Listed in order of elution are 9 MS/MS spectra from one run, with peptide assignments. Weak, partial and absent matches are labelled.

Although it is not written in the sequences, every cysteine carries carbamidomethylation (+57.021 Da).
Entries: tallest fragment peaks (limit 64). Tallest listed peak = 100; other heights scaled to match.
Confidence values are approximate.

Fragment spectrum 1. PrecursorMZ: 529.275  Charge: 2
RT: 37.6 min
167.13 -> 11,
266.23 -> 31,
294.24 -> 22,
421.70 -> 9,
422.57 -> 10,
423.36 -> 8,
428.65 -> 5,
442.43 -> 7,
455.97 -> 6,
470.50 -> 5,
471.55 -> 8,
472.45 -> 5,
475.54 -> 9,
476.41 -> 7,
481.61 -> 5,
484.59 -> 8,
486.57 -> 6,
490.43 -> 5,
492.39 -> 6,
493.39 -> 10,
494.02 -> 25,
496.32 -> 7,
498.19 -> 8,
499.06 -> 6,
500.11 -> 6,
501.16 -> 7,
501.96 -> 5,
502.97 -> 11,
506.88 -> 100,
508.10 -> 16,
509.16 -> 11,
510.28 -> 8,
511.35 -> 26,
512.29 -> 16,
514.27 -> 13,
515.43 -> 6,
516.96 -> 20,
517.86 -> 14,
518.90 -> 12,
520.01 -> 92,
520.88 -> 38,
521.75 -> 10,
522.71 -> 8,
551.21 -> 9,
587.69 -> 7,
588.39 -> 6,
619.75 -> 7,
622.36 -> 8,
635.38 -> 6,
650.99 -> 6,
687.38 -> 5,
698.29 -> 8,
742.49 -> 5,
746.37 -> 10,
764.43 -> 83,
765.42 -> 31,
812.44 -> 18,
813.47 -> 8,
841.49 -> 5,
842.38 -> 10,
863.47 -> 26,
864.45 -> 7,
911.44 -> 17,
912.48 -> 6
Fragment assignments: none
Plausible peptides: none found

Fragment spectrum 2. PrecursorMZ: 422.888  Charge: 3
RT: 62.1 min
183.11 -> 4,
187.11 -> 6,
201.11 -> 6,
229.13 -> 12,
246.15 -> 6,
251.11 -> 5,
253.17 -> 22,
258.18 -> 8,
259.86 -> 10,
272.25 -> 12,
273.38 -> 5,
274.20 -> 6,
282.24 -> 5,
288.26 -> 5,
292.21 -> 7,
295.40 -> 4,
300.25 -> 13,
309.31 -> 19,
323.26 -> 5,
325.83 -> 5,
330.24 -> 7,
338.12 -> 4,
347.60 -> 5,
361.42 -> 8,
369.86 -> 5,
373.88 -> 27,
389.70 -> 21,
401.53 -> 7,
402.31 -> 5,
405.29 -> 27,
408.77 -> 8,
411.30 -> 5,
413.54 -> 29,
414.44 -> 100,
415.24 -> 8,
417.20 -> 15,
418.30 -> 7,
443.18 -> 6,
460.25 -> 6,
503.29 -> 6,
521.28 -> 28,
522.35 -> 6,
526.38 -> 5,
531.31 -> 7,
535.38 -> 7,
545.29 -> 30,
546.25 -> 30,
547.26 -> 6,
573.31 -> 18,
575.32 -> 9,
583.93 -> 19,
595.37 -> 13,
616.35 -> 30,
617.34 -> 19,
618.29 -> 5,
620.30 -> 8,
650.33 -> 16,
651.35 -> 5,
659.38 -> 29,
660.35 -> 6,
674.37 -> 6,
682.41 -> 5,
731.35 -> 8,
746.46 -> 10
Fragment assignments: none
Plausible peptides: none found

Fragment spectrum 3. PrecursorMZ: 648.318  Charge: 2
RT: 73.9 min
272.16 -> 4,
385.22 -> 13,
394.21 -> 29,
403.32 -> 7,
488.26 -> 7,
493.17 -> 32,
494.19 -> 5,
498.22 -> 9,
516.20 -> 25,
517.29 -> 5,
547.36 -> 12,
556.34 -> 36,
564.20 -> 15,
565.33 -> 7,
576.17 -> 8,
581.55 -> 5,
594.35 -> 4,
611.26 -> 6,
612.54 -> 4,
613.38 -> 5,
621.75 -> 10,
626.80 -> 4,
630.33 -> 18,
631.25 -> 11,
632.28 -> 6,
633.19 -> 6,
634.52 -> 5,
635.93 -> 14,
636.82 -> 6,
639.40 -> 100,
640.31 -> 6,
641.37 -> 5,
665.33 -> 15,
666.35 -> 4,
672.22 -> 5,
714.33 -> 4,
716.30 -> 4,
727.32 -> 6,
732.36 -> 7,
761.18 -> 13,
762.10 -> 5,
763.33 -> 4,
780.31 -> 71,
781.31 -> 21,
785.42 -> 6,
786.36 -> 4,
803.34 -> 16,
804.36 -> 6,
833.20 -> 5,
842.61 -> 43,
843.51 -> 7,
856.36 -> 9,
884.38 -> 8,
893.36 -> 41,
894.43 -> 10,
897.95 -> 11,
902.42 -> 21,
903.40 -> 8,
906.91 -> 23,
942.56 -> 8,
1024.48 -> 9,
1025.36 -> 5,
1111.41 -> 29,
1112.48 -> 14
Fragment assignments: none
Plausible peptides: unidentified

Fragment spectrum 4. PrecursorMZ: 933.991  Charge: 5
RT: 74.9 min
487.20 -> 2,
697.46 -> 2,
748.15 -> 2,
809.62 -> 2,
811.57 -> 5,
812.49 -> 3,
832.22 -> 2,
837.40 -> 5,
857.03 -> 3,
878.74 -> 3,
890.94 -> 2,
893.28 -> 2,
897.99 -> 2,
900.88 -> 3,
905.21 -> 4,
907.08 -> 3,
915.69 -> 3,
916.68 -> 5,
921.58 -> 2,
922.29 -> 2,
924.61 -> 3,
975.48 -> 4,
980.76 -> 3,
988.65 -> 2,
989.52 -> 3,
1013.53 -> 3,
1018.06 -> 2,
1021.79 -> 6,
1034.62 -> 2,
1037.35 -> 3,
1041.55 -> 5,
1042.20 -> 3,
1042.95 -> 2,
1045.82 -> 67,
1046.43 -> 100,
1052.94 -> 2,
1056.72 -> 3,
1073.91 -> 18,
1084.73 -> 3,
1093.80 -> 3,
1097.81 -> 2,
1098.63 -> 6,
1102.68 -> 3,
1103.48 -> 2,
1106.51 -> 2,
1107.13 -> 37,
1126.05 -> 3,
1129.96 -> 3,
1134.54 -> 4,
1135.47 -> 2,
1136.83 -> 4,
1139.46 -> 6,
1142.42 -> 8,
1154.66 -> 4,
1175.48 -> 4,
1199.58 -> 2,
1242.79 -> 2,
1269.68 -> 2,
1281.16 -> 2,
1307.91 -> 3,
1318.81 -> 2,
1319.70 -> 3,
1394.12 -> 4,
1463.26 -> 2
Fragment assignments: none
Plausible peptides: no peptide assigned

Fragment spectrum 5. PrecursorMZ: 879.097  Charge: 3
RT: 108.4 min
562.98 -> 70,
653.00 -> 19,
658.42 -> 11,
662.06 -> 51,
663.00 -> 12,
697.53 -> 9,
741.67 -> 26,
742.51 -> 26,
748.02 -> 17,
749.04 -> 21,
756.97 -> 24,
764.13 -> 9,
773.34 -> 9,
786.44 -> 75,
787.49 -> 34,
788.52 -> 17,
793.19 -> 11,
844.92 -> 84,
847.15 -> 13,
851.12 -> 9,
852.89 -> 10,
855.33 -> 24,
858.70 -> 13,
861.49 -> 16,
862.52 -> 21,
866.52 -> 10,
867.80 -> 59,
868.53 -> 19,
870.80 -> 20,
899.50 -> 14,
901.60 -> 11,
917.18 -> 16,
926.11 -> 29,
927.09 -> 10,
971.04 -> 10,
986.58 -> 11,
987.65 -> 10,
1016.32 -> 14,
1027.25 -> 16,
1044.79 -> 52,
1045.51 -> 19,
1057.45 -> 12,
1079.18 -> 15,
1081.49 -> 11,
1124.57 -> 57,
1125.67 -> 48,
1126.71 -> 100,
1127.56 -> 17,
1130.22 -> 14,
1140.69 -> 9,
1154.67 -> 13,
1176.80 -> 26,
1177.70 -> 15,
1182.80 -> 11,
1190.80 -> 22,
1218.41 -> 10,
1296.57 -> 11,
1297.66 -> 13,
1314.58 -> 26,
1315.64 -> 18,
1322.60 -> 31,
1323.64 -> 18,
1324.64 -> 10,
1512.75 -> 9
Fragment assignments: none
Plausible peptides: no reliable match

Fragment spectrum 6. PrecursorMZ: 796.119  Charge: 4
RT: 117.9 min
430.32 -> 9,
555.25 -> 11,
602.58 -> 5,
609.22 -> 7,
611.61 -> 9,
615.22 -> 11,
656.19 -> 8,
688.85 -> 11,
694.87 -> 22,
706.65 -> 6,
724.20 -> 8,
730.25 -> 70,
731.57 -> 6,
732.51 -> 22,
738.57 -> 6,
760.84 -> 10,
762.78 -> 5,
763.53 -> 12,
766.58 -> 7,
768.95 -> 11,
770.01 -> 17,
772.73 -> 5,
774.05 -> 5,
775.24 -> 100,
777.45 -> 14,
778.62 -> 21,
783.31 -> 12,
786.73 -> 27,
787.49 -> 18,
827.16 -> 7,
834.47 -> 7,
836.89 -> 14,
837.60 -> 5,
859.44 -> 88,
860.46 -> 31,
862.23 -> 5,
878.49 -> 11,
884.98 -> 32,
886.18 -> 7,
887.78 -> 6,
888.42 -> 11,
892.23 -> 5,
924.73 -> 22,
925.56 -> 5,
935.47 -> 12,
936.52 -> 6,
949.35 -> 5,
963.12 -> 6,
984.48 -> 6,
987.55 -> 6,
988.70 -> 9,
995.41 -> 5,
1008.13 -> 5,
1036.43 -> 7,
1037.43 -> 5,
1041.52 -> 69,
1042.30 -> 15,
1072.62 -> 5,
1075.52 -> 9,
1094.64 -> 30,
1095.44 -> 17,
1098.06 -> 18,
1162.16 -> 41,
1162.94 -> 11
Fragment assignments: {"775.24": "b_20^3", "859.44": "y_7", "1041.52": "b_18^2", "1162.16": "b_20^2", "884.98": "b_15^2", "860.46": "y_7 M+1", "694.87": "b_18^3", "732.51": "b_19^3", "1098.06": "b_19^2", "615.22": "y_5", "430.32": "b_4 or y_7^2", "987.55": "y_8"}
Plausible peptides: {"ISDNDRDDIHEDDIDPTDLQPFPTLER": 0.90}
PTMs: none; Elemental formula: C134H205N37O53; Explained intensity: 44%; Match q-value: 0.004; Stretches of unproven order: I1-D15, P16-D18, P21-F22, P23-R27

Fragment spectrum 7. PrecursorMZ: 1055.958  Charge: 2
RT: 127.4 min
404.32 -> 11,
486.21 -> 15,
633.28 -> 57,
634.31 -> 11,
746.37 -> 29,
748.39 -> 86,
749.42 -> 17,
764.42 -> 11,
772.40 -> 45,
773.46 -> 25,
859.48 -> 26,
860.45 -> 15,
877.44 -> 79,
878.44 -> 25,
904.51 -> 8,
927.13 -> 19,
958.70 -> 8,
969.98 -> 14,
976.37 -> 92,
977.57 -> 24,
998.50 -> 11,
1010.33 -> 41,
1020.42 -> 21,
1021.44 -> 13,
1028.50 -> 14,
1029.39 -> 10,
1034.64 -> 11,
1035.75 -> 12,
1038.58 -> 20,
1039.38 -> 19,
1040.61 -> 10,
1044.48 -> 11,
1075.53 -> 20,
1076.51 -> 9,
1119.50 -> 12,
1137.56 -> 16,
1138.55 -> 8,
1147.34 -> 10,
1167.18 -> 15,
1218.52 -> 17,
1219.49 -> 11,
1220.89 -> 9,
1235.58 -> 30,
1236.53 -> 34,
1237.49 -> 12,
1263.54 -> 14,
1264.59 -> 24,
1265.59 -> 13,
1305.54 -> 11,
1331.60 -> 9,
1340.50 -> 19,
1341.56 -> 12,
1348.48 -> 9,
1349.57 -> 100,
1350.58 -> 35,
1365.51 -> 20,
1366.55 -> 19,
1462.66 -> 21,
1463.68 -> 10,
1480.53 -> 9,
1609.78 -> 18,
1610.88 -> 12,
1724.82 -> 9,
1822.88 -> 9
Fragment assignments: none
Plausible peptides: not identified

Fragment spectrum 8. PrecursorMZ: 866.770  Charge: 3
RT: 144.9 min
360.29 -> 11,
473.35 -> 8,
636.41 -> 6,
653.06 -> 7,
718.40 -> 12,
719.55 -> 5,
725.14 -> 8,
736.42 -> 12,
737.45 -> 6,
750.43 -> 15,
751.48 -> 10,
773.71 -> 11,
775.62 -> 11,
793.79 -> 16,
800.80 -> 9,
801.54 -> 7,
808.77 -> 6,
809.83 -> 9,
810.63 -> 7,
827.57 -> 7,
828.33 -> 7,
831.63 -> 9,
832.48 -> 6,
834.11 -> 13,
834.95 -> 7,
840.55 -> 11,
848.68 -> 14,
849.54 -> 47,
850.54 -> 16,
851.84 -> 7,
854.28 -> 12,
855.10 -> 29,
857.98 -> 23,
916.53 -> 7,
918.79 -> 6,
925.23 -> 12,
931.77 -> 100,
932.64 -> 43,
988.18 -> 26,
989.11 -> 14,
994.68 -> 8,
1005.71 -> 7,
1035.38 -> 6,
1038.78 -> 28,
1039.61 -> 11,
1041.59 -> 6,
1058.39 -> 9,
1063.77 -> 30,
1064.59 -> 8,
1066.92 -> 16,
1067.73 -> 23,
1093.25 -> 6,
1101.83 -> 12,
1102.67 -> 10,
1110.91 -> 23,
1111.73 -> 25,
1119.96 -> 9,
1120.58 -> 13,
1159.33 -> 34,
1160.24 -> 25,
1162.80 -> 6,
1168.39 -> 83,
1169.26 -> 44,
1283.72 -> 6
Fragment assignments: {"849.54": "y_7", "1063.77": "b_20^2", "850.54": "y_7 M+1", "750.43": "y_6", "925.23": "b_18^2", "775.62": "b_15^2", "360.29": "y_3", "751.48": "y_6 M+1", "1119.96": "b_21^2", "473.35": "y_4", "725.14": "b_14^2", "1005.71": "y_18^2", "636.41": "y_5", "918.79": "y_16^2"}
Plausible peptides: {"SGEITTSSLSDEQITSLVNYIGQR": 0.90}
PTMs: none; Elemental formula: C109H180N30O43; Explained intensity: 19%; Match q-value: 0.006; Stretches of unproven order: S1-T6, L9-I14, S16-L17, G22-R24

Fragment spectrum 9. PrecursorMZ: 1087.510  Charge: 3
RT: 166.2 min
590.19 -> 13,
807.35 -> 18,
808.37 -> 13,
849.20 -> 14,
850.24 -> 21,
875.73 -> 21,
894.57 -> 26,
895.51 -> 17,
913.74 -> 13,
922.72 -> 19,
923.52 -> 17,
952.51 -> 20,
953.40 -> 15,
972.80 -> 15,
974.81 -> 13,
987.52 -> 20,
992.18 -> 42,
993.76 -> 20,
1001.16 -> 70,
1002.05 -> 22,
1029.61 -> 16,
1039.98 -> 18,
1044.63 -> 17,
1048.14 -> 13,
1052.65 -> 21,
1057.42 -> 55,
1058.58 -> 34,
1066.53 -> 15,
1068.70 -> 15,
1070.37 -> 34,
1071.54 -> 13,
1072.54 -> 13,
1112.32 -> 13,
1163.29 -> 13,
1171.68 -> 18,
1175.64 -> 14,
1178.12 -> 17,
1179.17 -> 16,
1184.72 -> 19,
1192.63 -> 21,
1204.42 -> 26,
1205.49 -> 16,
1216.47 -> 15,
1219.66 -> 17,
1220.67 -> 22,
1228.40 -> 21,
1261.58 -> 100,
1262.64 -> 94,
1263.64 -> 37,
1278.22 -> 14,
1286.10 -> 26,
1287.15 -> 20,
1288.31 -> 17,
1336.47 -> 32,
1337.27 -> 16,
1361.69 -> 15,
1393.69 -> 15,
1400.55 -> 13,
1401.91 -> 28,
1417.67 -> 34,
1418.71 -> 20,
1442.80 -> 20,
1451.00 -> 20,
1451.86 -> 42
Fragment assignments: none
Plausible peptides: unassigned

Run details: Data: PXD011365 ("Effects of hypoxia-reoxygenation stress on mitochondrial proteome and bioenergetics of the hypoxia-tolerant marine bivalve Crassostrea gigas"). The sample was taken from Magallana gigas. Experimental condition: material: gill mitochondria; extract: phosphoprotein-enriched mitochondrial proteins. The sample was digested using trypsin. Fragmentation | CID. Fragment tolerance: 0.5 m/z.